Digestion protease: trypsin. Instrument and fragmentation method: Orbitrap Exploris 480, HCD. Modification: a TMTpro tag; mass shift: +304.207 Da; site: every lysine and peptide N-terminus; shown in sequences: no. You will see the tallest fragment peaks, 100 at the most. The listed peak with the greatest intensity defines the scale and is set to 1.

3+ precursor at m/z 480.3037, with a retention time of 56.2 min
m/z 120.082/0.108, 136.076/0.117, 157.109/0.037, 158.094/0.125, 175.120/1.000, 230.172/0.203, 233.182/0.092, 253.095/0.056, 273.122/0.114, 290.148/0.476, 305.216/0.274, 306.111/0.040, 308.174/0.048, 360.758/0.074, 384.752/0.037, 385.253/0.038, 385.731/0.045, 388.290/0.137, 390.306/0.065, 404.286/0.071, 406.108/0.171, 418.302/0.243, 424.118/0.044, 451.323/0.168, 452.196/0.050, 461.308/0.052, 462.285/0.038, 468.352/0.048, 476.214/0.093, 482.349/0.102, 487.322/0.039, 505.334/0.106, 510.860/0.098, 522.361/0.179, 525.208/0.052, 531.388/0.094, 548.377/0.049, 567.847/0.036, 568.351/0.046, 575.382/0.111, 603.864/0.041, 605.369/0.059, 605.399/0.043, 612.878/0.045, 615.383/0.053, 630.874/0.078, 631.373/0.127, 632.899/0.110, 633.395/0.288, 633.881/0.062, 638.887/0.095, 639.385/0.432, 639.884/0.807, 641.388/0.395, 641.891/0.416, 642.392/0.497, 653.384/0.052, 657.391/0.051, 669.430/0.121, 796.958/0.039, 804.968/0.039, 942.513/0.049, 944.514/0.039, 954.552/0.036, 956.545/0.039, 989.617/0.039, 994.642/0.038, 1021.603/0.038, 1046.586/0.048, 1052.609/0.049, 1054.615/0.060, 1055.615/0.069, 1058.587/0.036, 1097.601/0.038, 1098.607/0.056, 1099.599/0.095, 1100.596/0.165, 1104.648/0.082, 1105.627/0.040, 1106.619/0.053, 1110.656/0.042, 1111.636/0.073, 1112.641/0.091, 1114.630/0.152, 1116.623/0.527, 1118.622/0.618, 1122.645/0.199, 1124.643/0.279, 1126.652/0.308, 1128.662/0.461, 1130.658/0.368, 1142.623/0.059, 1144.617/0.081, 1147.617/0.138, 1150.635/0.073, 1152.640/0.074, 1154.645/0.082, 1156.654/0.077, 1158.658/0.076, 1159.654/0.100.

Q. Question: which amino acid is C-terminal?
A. Arginine [R].

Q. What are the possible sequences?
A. LLKGEDR - firm, 98%

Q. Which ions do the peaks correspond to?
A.
  157.109 y1-H2O
  158.094 y1-NH3
  175.120 y1
  273.122 y2-NH3
  290.148 y2
  305.216 whole tag
  390.306 a1
  418.302 b1
  476.214 y4
  482.349 b3 2+
  510.860 b4 2+
  531.388 b2
  575.382 b5 2+
  632.899 b6 2+
  1021.603 y6

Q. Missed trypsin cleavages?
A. The missed-cleavage count is 1, with no cut after K3.

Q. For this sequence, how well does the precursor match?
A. The error is +6.4 ppm relative to the theoretical m/z of 480.3006.

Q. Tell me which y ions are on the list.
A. y1, y2, y4 and y6.